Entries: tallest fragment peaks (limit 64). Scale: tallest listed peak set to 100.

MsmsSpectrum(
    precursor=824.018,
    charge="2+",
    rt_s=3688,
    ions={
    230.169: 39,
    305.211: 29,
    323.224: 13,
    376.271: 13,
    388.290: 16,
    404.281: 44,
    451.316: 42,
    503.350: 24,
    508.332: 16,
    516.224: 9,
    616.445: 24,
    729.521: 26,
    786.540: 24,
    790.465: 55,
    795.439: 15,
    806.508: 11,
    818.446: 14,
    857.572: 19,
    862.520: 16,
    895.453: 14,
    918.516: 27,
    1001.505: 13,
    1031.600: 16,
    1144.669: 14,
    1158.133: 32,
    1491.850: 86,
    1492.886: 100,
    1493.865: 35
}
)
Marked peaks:
- 451.316: y(1) +K[+304.2071]
- 508.332: y(2) +G
- 790.465: y(5) +PNA
- 918.516: y(7) +GA
- 1031.600: y(8) +L
- 404.281: b(1) +[+304.2071]-V
- 503.350: b(2) +V
- 616.445: b(3) +L
- 729.521: b(4) +L
- 786.540: b(5) +G
- 857.572: b(6) +A
- 305.211: tag ion
Match: [+304.2071]-VVLLGAPNAGK[+304.2071] (0.99)
PTMs: a TMTpro tag on the N-terminus and a TMTpro tag on K11 | Formula: C63[13C]14H133N15[15N]4O19 | Theoretical neutral mass: 1646.0376 Da | Matched intensity: 44% | Bond coverage: 8 of 10 | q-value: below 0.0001 | Observed mass: 1646.021 Da

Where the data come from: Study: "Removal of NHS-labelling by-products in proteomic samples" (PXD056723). The study covers Homo sapiens and Bos taurus. Recorded for this sample: strain: Expi293; material: cell line tryptic peptides; treatment: Tris quench. Digestion was done with trypsin. The spectra come from Orbitrap Ascend, and fragmentation was by HCD.